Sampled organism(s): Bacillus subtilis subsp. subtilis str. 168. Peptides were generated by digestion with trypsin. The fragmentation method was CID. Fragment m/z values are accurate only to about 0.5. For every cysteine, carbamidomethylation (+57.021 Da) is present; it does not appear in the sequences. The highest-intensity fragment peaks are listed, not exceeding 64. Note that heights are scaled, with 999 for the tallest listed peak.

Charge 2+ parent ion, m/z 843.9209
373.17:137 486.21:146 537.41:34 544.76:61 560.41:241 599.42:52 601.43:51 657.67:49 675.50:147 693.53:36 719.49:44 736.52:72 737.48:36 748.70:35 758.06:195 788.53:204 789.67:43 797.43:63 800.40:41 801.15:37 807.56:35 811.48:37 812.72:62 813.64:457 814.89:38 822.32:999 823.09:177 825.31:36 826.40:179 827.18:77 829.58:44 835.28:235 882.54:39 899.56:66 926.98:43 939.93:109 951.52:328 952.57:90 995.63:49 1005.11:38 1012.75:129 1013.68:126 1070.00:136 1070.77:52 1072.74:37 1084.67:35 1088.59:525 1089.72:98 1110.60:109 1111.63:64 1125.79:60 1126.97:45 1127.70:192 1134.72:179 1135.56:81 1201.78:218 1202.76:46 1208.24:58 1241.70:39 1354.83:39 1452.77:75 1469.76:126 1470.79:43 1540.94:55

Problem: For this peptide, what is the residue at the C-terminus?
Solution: Lysine, symbol K.

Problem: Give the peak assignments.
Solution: b3+ = 373.17; b4+ = 486.21; y5+ = 560.41; b5+ = 599.42; y10++ = 601.43; y6+ = 675.50; b6+ = 736.52; b6+ 13C = 737.48; y13++ = 758.06; y7+ = 788.53; y7+ 13C = 789.67; precursor-H2O++ = 835.28; b7+ = 899.56; y8+ = 951.52; y8+ 13C = 952.57; b8+ = 1012.75; y9+ = 1088.59; y9+ 13C = 1089.72; b9+ = 1127.70; y10+ = 1201.78; y10+ 13C = 1202.76; b10+ = 1241.70; b11+ = 1354.83; b12-NH3+ = 1452.77; b12+ = 1469.76; b12+ 13C = 1470.79; b13+ = 1540.94

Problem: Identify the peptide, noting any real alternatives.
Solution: (carb)-EAEILHYIDNLDAK
P(correct): 90%

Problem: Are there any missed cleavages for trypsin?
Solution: Zero missed sites.

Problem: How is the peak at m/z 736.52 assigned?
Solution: The ion b6+ accounts for m/z 736.52: the first 6 residues (EAEILH), charge 1+.